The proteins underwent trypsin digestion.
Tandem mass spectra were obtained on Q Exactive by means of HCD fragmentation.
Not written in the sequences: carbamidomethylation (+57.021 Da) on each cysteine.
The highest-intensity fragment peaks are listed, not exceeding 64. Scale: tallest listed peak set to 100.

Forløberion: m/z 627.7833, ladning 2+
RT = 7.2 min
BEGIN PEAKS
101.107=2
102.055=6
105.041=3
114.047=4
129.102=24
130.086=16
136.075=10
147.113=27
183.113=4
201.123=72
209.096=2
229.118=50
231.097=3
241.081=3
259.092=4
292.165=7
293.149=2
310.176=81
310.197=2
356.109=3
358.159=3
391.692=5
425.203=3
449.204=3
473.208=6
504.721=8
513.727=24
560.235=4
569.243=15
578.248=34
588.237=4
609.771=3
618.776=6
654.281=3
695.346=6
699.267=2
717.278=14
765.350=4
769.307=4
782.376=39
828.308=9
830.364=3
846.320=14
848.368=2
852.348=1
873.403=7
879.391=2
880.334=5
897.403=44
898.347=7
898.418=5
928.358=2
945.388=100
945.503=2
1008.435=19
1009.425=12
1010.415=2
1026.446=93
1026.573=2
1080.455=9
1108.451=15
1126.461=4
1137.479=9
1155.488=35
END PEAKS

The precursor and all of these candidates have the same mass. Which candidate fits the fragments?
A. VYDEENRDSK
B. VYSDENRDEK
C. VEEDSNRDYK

Option C: VEEDSNRDYK. b and y ions matched to peaks: 4 for A, 4 for B and 17 for C.

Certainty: 0.99
Marked peaks:
b8 945.388
y8 1026.446
y2 310.176
a2 201.123
b2 229.118
y7 897.403
y6 782.376
y9 1155.488
y9²⁺ 578.248
y1 147.113
y8²⁺ 513.727
y1-H2O 129.102
y8-H2O 1008.435
y1-NH3 130.086
y9-H2O²⁺ 569.243
b9 1108.451
y8-NH3 1009.425
immonium Y 136.075
a9 1080.455
y9-H2O 1137.479
y8-H2O²⁺ 504.721
y2-H2O 292.165
immonium E 102.055
int DSNR 473.208
precursor-H2O²⁺ 618.776
y5 695.346
y6²⁺ 391.692
int EE 259.092
y6-NH3 765.350
b3 358.159
y7²⁺ 449.204
b7 830.364
int EE-CO 231.097
int EE-H2O 241.081
y3 425.203
b8-NH3 928.358
immonium K 101.107
y2-NH3 293.149
y7-H2O 879.391